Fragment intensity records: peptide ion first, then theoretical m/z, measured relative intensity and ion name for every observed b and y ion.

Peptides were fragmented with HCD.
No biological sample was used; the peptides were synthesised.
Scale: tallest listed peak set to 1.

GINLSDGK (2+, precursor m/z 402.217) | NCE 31
147.113/0.296[y1+] 171.113/0.379[b2+] 204.134/0.771[y2+] 260.142/0.009[y5++] 285.156/0.166[b3+]
317.164/0.014[y6++] 319.161/0.362[y3+] 406.193/0.843[y4+] 519.277/0.323[y5+] 600.299/0.023[b6+]
633.320/1.000[y6+]

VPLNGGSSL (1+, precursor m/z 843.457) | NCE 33
132.102/0.021[y1+] 197.128/0.673[b2+] 219.134/0.127[y2+] 306.166/0.057[y3+] 310.213/0.228[b3+]
363.187/0.030[y4+] 420.209/0.071[y5+] 424.255/0.464[b4+] 481.277/0.112[b5+] 534.252/0.275[y6+]
538.298/0.105[b6+] 625.330/0.126[b7+] 647.336/0.071[y7+] 712.362/0.065[b8+] 744.389/1.000[y8+]

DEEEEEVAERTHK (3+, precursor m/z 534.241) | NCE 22
147.113/0.009[y1+] 245.077/0.341[b2+] 271.164/0.003[y4++] 284.172/0.001[y2+] 335.685/0.004[y5++]
371.204/0.016[y6++] 374.119/0.061[b3+] 420.738/0.019[y7++] 485.259/0.045[y8++] 503.162/0.016[b4+]
549.781/0.141[y9++] 614.302/0.346[y10++] 632.205/0.004[b5+] 678.823/1.000[y11++] 727.805/0.007[b12++]
741.400/0.004[y6+] 743.344/0.012[y12++] 761.247/0.004[b6+] 860.316/0.002[b7+]

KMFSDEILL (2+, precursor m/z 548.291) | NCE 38
132.102/0.978[y1+] 245.186/0.573[y2+] 260.143/0.043[b2+] 407.211/0.125[b3+] 494.243/0.051[b4+]
609.270/0.347[b5+] 738.313/1.000[b6+] 851.397/0.647[b7+] 964.481/0.078[b8+]

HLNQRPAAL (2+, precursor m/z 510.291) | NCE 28
132.102/0.029[y1+] 203.139/0.028[y2+] 251.150/0.526[b2+] 365.193/0.027[b3+] 371.229/0.064[y4+]
409.225/0.066[b7++] 444.744/0.112[b8++] 527.330/0.038[y5+] 649.353/0.042[b5+] 655.389/0.104[y6+]
769.432/1.000[y7+] 882.516/0.486[y8+]

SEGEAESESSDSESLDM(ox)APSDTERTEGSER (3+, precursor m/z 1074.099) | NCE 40
175.119/0.572[y1+] 217.082/1.000[b2+] 274.103/0.590[b3+] 304.162/0.068[y2+] 391.194/0.058[y3+]
403.146/0.179[b4+] 417.707/0.108[y7++] 448.215/0.492[y4+] 474.183/0.070[b5+] 482.228/0.058[y8++]
532.752/0.696[y9++] 577.258/0.100[y5+] 590.265/0.058[y10++] 603.226/0.042[b6+] 678.305/0.236[y6+]
682.308/0.540[y12++] 717.826/0.352[y13++] 791.344/0.285[y14++] 834.406/0.098[y7+] 848.858/0.040[y15++]
948.916/0.093[y17++] 1056.953/0.104[y19++] 1064.497/0.234[y9+] 1201.498/0.043[y22++]

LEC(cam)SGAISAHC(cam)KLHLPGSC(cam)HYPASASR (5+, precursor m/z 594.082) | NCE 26
175.119/0.014[y1+] 243.134/0.164[b2+] 294.659/0.096[y6++] 333.188/0.004[y3+] 376.190/0.028[y7++]
403.165/0.024[b3+] 420.220/0.018[y4+] 430.528/0.034[y12+++] 444.720/0.005[y8++] 468.223/0.004[y13+++]
491.257/0.023[y5+] 513.909/0.007[y14+++] 522.250/0.008[b14+++] 559.945/0.022[b15+++] 588.310/0.377[y6+]
594.302/1.000[y16+++] 596.762/0.009[y11++] 618.255/0.012[b6+] 645.288/0.197[y12++] 647.645/0.010[y17+++]
693.332/0.032[y18+++] 693.657/0.032[b19+++] 701.830/0.019[y13++] 714.342/0.065[b13++] 717.011/0.011[y19+++]
739.343/0.020[b20+++] 746.021/0.043[y20+++] 751.373/0.027[y7+] 770.360/0.013[y14++] 782.872/0.010[b14++]
783.716/0.024[y21+++] 807.395/0.014[y22+++] 826.402/0.039[y23+++] 839.414/0.012[b15++] 855.413/0.028[y24+++]

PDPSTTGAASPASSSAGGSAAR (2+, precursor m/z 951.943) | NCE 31
175.119/0.035[y1+] 213.087/0.171[b2+] 246.156/0.016[y2+] 310.140/0.028[b3+] 317.193/0.019[y3+]
397.172/0.079[b4+] 461.247/0.016[y5+] 498.219/0.064[b5+] 509.749/0.014[y12++] 518.268/0.068[y6+]
589.305/0.040[y7+] 599.267/0.049[b6+] 656.289/0.044[b7+] 676.337/0.053[y8+] 727.326/0.090[b8+]
753.861/0.018[y18++] 763.369/0.068[y9+] 798.363/0.118[b9+] 845.903/0.740[y20++] 850.401/0.097[y10+]
885.395/0.153[b10+] 903.417/0.018[y21++] 921.438/0.051[y11+] 1018.491/1.000[y12+] 1053.485/0.015[b12+]
1105.523/0.576[y13+] 1176.560/0.402[y14+] 1247.597/0.151[y15+] 1304.619/0.382[y16+] 1405.667/0.260[y17+]
1506.714/0.115[y18+] 1593.746/0.043[y19+] 1690.799/0.040[y20+]

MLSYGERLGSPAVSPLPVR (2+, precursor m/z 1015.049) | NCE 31
175.119/0.979[y1+] 245.132/0.230[b2+] 332.164/0.213[b3+] 371.240/0.304[y3+] 581.377/0.163[y5+]
668.409/0.271[y6+] 674.907/1.000[y13++] 837.392/0.338[b7+] 849.470/0.180[y16++] 935.567/0.404[y9+]
950.476/0.161[b8+] 1022.599/0.169[y10+] 1079.621/0.488[y11+] 1192.705/0.386[y12+] 1361.688/0.214[b13+]
1448.720/0.184[b14+] 1658.857/0.437[b16+] 1854.978/0.212[b18+]

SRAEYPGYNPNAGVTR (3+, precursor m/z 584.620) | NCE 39
158.092/0.062[b3++] 175.119/0.275[y1+] 244.140/0.049[b2+] 276.167/0.136[y2+] 315.178/0.039[b3+]
352.672/0.032[b6++] 357.698/0.158[y7++] 375.235/0.053[y3+] 381.182/0.033[b7++] 432.257/0.283[y4+]
444.220/0.447[b4+] 503.294/0.404[y5+] 607.283/0.507[b5+] 617.337/0.399[y6+] 704.336/0.029[b6+]
714.389/1.000[y7+] 761.358/0.823[b7+] 828.432/0.143[y8+] 924.421/0.162[b8+] 991.496/0.012[y9+]
1038.464/0.195[b9+] 1048.517/0.025[y10+]

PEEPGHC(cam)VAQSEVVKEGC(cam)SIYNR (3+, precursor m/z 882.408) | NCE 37
175.119/0.236[y1+] 227.103/0.465[b2+] 356.145/0.461[b3+] 452.225/0.178[y3+] 563.769/0.133[y9++]
647.278/0.172[b6+] 661.278/0.118[b12++] 812.372/0.171[y6+] 869.393/0.802[y7+] 906.377/0.153[b8+]
977.415/0.139[b9+] 998.436/1.000[y8+] 999.972/0.127[y17++] 1126.531/0.737[y9+] 1145.539/0.293[y20++]
1225.599/0.421[y10+] 1321.548/0.160[b12+] 1324.668/0.109[y11+] 1540.742/0.140[y13+]

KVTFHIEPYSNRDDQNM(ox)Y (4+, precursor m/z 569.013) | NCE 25
182.081/0.560[y1+] 228.171/0.019[b2+] 307.176/0.046[b5++] 329.117/0.118[y2+] 329.218/0.006[b3+]
363.719/0.063[b6++] 428.240/0.291[b7++] 443.159/0.034[y3+] 476.287/0.009[b4+] 476.766/0.030[b8++]
491.593/0.026[b12+++] 529.935/0.014[b13+++] 558.298/0.053[b9++] 601.814/0.010[b10++] 610.964/0.566[b15+++]
613.346/0.093[b5+] 648.978/1.000[b16+++] 697.990/0.325[b17+++] 709.786/0.019[y11++] 726.430/0.012[b6+]
794.399/0.009[b13++] 851.913/0.038[b14++] 855.472/0.050[b7+] 915.942/0.140[b15++] 972.964/0.174[b16++]

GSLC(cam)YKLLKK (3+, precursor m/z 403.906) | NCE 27
145.061/0.144[b2+] 147.113/0.140[y1+] 251.192/0.016[y4++] 258.145/0.006[b3+] 275.208/0.059[y2+]
315.239/0.010[y5++] 388.292/0.056[y3+] 396.771/0.077[y6++] 476.786/0.808[y7++] 501.376/0.083[y4+]
532.302/0.017[b9++] 533.328/1.000[y8++] 576.844/0.101[y9++] 581.239/0.005[b5+] 629.471/0.048[y5+]
709.334/0.005[b6+] 792.534/0.126[y6+] 822.418/0.009[b7+] 952.565/0.040[y7+]